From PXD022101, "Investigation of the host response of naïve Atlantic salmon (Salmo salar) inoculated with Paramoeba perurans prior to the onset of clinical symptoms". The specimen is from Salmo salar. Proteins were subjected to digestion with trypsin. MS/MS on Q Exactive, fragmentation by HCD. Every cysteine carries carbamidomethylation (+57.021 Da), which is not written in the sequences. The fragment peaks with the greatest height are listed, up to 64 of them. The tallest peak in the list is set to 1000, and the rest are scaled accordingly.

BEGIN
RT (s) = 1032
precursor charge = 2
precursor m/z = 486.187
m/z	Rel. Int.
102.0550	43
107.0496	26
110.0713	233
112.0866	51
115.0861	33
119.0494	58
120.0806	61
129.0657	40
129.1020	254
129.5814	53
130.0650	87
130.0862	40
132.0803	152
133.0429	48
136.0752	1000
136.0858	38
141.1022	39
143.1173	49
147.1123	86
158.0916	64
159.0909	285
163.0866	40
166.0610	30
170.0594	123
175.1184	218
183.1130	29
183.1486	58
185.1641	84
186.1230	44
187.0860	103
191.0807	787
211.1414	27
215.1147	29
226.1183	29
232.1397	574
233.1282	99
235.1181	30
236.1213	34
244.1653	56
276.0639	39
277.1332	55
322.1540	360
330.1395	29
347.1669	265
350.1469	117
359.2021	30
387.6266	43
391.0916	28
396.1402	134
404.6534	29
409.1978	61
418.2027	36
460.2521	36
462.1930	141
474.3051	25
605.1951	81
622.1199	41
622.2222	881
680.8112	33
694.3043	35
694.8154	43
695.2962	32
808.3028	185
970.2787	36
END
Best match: YWCDDGR, 0.99
Calculated mass: 970.3603 Da | Explained intensity: 57% | Bond coverage: 6 of 6 | Precursor neutral mass: 970.359 Da | Residues whose order the peaks leave open: none
Fragment annotation: imm(R-NH3) = 112.0866, imm(C(cam)) = 133.0429, imm(Y) = 136.0752, y1-NH3 = 158.0916, imm(W) = 159.0909, y1 = 175.1184, y2-NH3 = 215.1147, y2 = 232.1397, int. CD = 276.0639, a2 = 322.1540, y3-NH3 = 330.1395, y3 = 347.1669, b2 = 350.1469, int. CDD = 391.0916, y6-NH3++ = 396.1402, y6++ = 404.6534, y4 = 462.1930, y5-NH3 = 605.1951, y5 = 622.2222, y6 = 808.3028